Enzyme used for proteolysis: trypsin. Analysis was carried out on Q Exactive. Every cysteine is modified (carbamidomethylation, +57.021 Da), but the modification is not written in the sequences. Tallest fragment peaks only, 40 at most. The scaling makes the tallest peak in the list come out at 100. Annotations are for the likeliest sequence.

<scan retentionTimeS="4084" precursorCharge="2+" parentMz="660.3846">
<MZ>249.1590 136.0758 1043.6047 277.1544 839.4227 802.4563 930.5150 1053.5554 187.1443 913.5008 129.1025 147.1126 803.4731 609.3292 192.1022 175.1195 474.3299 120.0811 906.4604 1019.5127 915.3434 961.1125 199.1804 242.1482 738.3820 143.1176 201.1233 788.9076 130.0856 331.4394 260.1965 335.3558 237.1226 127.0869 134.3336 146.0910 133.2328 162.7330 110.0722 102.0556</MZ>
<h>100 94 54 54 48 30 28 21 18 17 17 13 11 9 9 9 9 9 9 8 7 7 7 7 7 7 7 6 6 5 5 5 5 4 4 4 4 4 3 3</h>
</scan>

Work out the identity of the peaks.
y1 at 147.1126, y2 at 260.1965, y4 at 474.3299, y7 at 802.4563, y8 at 930.5150, y9 at 1043.6047, b2 at 277.1544, y1-H2O at 129.1025, y1-NH3 at 130.0856, y8-NH3 at 913.5008, a2 at 249.1590, internal-IQ at 242.1482, immonium Y at 136.0758

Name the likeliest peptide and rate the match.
{"YIIQDNVLTIK": "99%"}

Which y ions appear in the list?
y1, y2, y4, y7, y8 and y9.

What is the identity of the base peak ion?
Peak at m/z 249.1590, assigned a2: the first 2 residues (YI), charge 1+, minus CO.

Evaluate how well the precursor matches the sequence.
Since the calculated m/z is 660.3821, the error works out to +3.8 ppm.